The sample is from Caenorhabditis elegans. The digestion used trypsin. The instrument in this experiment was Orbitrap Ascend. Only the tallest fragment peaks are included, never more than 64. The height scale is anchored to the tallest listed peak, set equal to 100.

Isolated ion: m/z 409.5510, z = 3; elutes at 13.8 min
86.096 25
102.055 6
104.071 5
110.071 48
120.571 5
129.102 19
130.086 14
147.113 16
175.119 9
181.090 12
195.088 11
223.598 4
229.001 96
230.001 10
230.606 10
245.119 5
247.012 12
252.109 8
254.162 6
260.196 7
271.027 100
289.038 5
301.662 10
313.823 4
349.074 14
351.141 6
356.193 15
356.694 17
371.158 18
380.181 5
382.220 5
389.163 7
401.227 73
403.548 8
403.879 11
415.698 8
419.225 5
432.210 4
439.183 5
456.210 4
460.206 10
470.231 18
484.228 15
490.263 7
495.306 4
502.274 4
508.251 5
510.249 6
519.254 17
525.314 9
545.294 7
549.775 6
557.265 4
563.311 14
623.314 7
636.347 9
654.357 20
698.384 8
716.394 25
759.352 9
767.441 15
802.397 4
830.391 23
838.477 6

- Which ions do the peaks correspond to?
  - imm H, 110.071
- imm L/I, 86.096
- b7, 830.391
- y5, 654.357
- y1-H2O, 129.102
- b3-H2O, 371.158
- y1, 147.113
- b8^2, 484.228
- y6, 767.441
- y1-NH3, 130.086
- b3^2, 195.088
- parent-NH3^3, 403.879
- b4, 460.206
- b4^2, 230.606
- y5-H2O, 636.347
- b6, 759.352
- parent-H2O^3, 403.548
- b2, 252.109
- b7^2, 415.698
- b3, 389.163
- y9^2, 545.294
- y2, 260.196
- y7, 838.477
- internal HALE[+57.0215], 508.251
- b6^2, 380.181
- a7, 802.397
- a4, 432.210

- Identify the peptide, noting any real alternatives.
  #1 HNHALE[+57.0215]AHLK | 85%

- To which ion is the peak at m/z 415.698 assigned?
  The peak at m/z 415.698 comes from b7^2, that is, the first 7 residues (HNHALEA), charge 2+.

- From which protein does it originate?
  Chromosome condensation protein dpy-27 (dpy-27, P48996), residues 797 to 806.